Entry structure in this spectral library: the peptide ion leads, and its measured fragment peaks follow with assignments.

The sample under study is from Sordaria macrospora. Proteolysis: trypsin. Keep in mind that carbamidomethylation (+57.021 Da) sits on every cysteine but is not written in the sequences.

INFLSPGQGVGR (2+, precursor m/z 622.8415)
86.095 ; intensité 346 [imm. L/I] / 120.081 ; intensité 89 [imm. F] / 126.479 ; intensité 11 / 175.119 ; intensité 30 [y1] / 183.113 ; intensité 58 [int(LS-H2O)]
200.139 ; intensité 42 [a2] / 201.123 ; intensité 17 [int(LS)] / 211.107 ; intensité 86 [b2-NH3] / 228.134 ; intensité 673 [b2] / 232.140 ; intensité 28 [y2]
233.165 ; intensité 45 [int(FL-CO)] / 234.124 ; intensité 64 [int(NF-CO)] / 261.159 ; intensité 44 [int(FL)] / 262.119 ; intensité 70 [int(NF)] / 283.140 ; intensité 13 [int(PGQ)]
297.154 ; intensité 14 / 330.180 ; intensité 88 [int(FLS-H2O)] / 335.684 ; intensité 36 [y7++] / 348.189 ; intensité 37 [int(FLS)] / 357.192 ; intensité 24 [b3-H2O]
358.176 ; intensité 41 [b3-NH3] / 375.203 ; intensité 424 [b3] / 379.200 ; intensité 26 [y8++] / 388.229 ; intensité 39 [y4] / 427.197 ; intensité 14
443.263 ; intensité 73 / 444.221 ; intensité 45 / 445.211 ; intensité 13 / 460.290 ; intensité 17 / 462.231 ; intensité 38 [int(NFLS)]
516.283 ; intensité 33 [y5] / 530.294 ; intensité 16 / 558.287 ; intensité 13 [b5-NH3] / 573.307 ; intensité 68 [y6] / 575.319 ; intensité 12 [b5]
610.325 ; intensité 11 / 627.372 ; intensité 11 / 653.333 ; intensité 27 [y7-NH3] / 670.362 ; intensité 999 [y7] / 727.386 ; intensité 14
739.374 ; intensité 34 / 740.367 ; intensité 17 [y8-NH3] / 757.395 ; intensité 967 [y8] / 852.462 ; intensité 13 [y9-H2O] / 870.479 ; intensité 354 [y9]
1017.544 ; intensité 330 [y10] / 1131.578 ; intensité 52 [y11] / 1142.559 ; intensité 19
Posterior probability: 0.99

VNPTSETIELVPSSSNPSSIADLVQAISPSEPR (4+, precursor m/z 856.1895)
254.113 ; intensité 53 / 272.172 ; intensité 369 [y2] / 415.182 ; intensité 43 [int(PTSE)] / 438.161 ; intensité 55 / 455.188 ; intensité 55
456.179 ; intensité 47 / 473.199 ; intensité 177 [int(PSSSN)] / 533.188 ; intensité 44 / 571.270 ; intensité 93 [int(PSSIAD)] / 585.299 ; intensité 752 [y5]
611.301 ; intensité 43 / 628.301 ; intensité 105 [b6] / 672.331 ; intensité 999 [y6] / 684.355 ; intensité 47 / 711.324 ; intensité 81 [b7-H2O]
726.306 ; intensité 44 / 729.342 ; intensité 77 [b7] / 740.342 ; intensité 68 / 758.354 ; intensité 172 / 785.415 ; intensité 601 [y7]
805.380 ; intensité 77 / 824.410 ; intensité 176 [b8-H2O] / 839.394 ; intensité 101 / 842.423 ; intensité 131 [b8] / 853.430 ; intensité 66
871.441 ; intensité 141 / 872.413 ; intensité 88 / 904.453 ; intensité 49 / 911.473 ; intensité 46 / 928.441 ; intensité 49
935.452 ; intensité 47 / 952.495 ; intensité 49 / 953.463 ; intensité 104 [b9-H2O] / 954.446 ; intensité 91 [b9-NH3] / 966.494 ; intensité 88 [y9-H2O]
967.486 ; intensité 133 [y9-NH3] / 970.505 ; intensité 141 / 971.472 ; intensité 635 [b9] / 982.529 ; intensité 45 / 984.511 ; intensité 665 [y9]
1033.491 ; intensité 61 / 1043.463 ; intensité 324 / 1066.542 ; intensité 76 [b10-H2O] / 1067.533 ; intensité 92 [b10-NH3] / 1083.580 ; intensité 164 [y10]
1084.559 ; intensité 385 [b10] / 1139.531 ; intensité 43 / 1156.549 ; intensité 205 / 1166.597 ; intensité 46 [b11-NH3] / 1180.566 ; intensité 70
1183.612 ; intensité 132 [b11] / 1196.659 ; intensité 109 [y11] / 1237.596 ; intensité 61 / 1255.618 ; intensité 158 / 1311.691 ; intensité 152 [y12]
1382.724 ; intensité 172 [y13] / 1384.672 ; intensité 50 / 1454.700 ; intensité 181 / 1495.816 ; intensité 78 [y14] / 1567.806 ; intensité 51
1582.855 ; intensité 41 [y15] / 1669.853 ; intensité 41 [y16] / 1766.941 ; intensité 250 [y17] / 2239.113 ; intensité 579 [y22]
Posterior probability: 0.99

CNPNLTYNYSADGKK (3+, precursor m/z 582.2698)
129.102 ; intensité 201 [y1-H2O] / 130.086 ; intensité 33 [y1-NH3] / 133.043 ; intensité 154 [a1] / 136.076 ; intensité 999 [imm. Y] / 139.050 ; intensité 68
144.011 ; intensité 52 / 147.113 ; intensité 62 [y1] / 156.076 ; intensité 48 / 167.045 ; intensité 62 / 167.080 ; intensité 45
184.071 ; intensité 188 / 184.108 ; intensité 59 [int(NP-CO)] / 186.123 ; intensité 107 [int(GK)] / 200.140 ; intensité 31 / 212.103 ; intensité 379 [int(NP)]
213.033 ; intensité 70 / 230.059 ; intensité 401 / 233.091 ; intensité 52 / 237.122 ; intensité 60 / 250.118 ; intensité 72 [int(YN-CO)]
258.054 ; intensité 185 [b2-NH3] / 275.080 ; intensité 311 [b2] / 278.113 ; intensité 133 [int(YN)] / 283.140 ; intensité 68 / 297.191 ; intensité 26
301.150 ; intensité 38 [int(DGK)] / 325.186 ; intensité 183 [int(PNL)] / 332.228 ; intensité 241 [y3] / 341.650 ; intensité 37 / 381.214 ; intensité 37
391.197 ; intensité 38 / 408.222 ; intensité 141 / 426.234 ; intensité 103 [int(PNLT)] / 447.256 ; intensité 99 [y4] / 459.217 ; intensité 45
469.149 ; intensité 86 [b4-NH3] / 486.175 ; intensité 116 [b4] / 518.293 ; intensité 226 [y5] / 571.274 ; intensité 80 / 599.257 ; intensité 151 [b5]
605.324 ; intensité 574 [y6] / 622.284 ; intensité 26 / 665.267 ; intensité 67 / 666.256 ; intensité 39 / 682.298 ; intensité 151 [b6-H2O]
683.287 ; intensité 80 [b6-NH3] / 700.305 ; intensité 97 [b6] / 703.337 ; intensité 52 [int(PNLTYN)] / 727.352 ; intensité 37 [y13-NH3++] / 735.862 ; intensité 66 [y13++]
750.372 ; intensité 52 [y7-H2O] / 768.389 ; intensité 346 [y7] / 769.383 ; intensité 61 / 845.355 ; intensité 35 [b7-H2O] / 865.404 ; intensité 180 [y8-NH3]
882.428 ; intensité 430 [y8] / 893.401 ; intensité 25 / 960.397 ; intensité 27 / 1028.465 ; intensité 116 [y9-NH3] / 1045.491 ; intensité 298 [y9]
1129.499 ; intensité 51 / 1146.543 ; intensité 211 [y10] / 1259.623 ; intensité 115 [y11] / 1373.660 ; intensité 92 [y12]
Posterior probability: 0.99

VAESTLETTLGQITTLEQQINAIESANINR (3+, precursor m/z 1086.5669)
240.093 ; intensité 89 / 257.125 ; intensité 43 [int(QQ)] / 272.135 ; intensité 29 [y2-NH3] / 284.160 ; intensité 29 / 289.161 ; intensité 168 [y2]
298.176 ; intensité 36 / 344.186 ; intensité 28 / 368.157 ; intensité 30 / 402.247 ; intensité 99 [y3] / 470.222 ; intensité 38 [b5-H2O]
499.257 ; intensité 32 [y4-NH3] / 516.287 ; intensité 270 [y4] / 538.263 ; intensité 27 / 565.293 ; intensité 35 / 583.300 ; intensité 29 [b6-H2O]
587.323 ; intensité 196 [y5] / 597.329 ; intensité 78 / 601.321 ; intensité 40 [b6] / 613.288 ; intensité 29 / 614.352 ; intensité 31
674.359 ; intensité 459 [y6] / 684.343 ; intensité 28 / 701.336 ; intensité 42 / 702.356 ; intensité 39 / 730.361 ; intensité 67 [b7]
743.395 ; intensité 36 / 785.387 ; intensité 49 [y7-H2O] / 797.384 ; intensité 28 / 803.400 ; intensité 668 [y7] / 805.396 ; intensité 33
813.398 ; intensité 50 [b8-H2O] / 814.419 ; intensité 46 / 827.427 ; intensité 29 / 841.433 ; intensité 28 / 881.474 ; intensité 29
896.428 ; intensité 181 / 914.447 ; intensité 48 [b9-H2O] / 915.467 ; intensité 34 / 916.481 ; intensité 567 [y8] / 932.467 ; intensité 42 [b9]
968.476 ; intensité 32 / 982.478 ; intensité 31 / 987.526 ; intensité 221 [y9] / 988.512 ; intensité 140 / 999.502 ; intensité 128
1009.507 ; intensité 36 / 1027.515 ; intensité 60 [b10-H2O] / 1028.537 ; intensité 53 / 1046.551 ; intensité 35 / 1084.534 ; intensité 94 [b11-H2O]
1101.563 ; intensité 999 [y10] / 1103.580 ; intensité 195 / 1112.582 ; intensité 41 / 1113.571 ; intensité 49 / 1198.628 ; intensité 32
1214.642 ; intensité 475 [y11] / 1298.676 ; intensité 39 / 1325.679 ; intensité 89 [b13-H2O] / 1342.682 ; intensité 137 / 1343.699 ; intensité 223 [b13]
1454.742 ; intensité 35 / 1470.739 ; intensité 237 / 1599.773 ; intensité 110 / 1712.886 ; intensité 41 [y15]
Posterior probability: 0.99

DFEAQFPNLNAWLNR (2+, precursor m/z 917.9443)
126.457 ; intensité 25 / 126.470 ; intensité 22 / 126.488 ; intensité 14 / 129.066 ; intensité 15 / 129.102 ; intensité 16
135.962 ; intensité 13 / 136.076 ; intensité 59 / 143.118 ; intensité 18 / 144.066 ; intensité 13 / 146.150 ; intensité 13
147.113 ; intensité 15 / 171.113 ; intensité 38 / 175.119 ; intensité 91 [y1] / 183.076 ; intensité 21 / 183.149 ; intensité 37
189.088 ; intensité 16 / 199.109 ; intensité 15 / 211.498 ; intensité 14 / 212.101 ; intensité 18 / 235.107 ; intensité 221 [a2]
253.093 ; intensité 25 / 256.145 ; intensité 20 / 263.103 ; intensité 239 [b2] / 277.119 ; intensité 23 [int(FE)] / 284.139 ; intensité 34
306.324 ; intensité 16 / 311.134 ; intensité 47 [int(EAQ-H2O)] / 329.143 ; intensité 46 [int(EAQ)] / 348.157 ; intensité 24 [int(FEA)] / 392.145 ; intensité 222 [b3]
399.198 ; intensité 51 / 402.246 ; intensité 42 [y3] / 445.170 ; intensité 26 [b4-H2O] / 463.182 ; intensité 109 [b4] / 494.192 ; intensité 26
565.164 ; intensité 19 / 574.227 ; intensité 24 / 588.322 ; intensité 27 [y4] / 659.354 ; intensité 23 [y5] / 738.307 ; intensité 24 [b6]
739.298 ; intensité 37 / 773.401 ; intensité 108 [y6] / 873.423 ; intensité 22 / 984.455 ; intensité 31 / 985.541 ; intensité 370
1000.516 ; intensité 39 [y8] / 1033.551 ; intensité 44 / 1062.509 ; intensité 24 [b9] / 1080.548 ; intensité 38 [y9-NH3] / 1097.585 ; intensité 999 [y9]
1100.553 ; intensité 58 / 1227.618 ; intensité 33 [y10-NH3] / 1244.664 ; intensité 165 [y10] / 1245.657 ; intensité 416 / 1373.698 ; intensité 151
1416.736 ; intensité 48 / 1444.727 ; intensité 68 / 1480.756 ; intensité 37 / 1530.680 ; intensité 29
Posterior probability: 0.99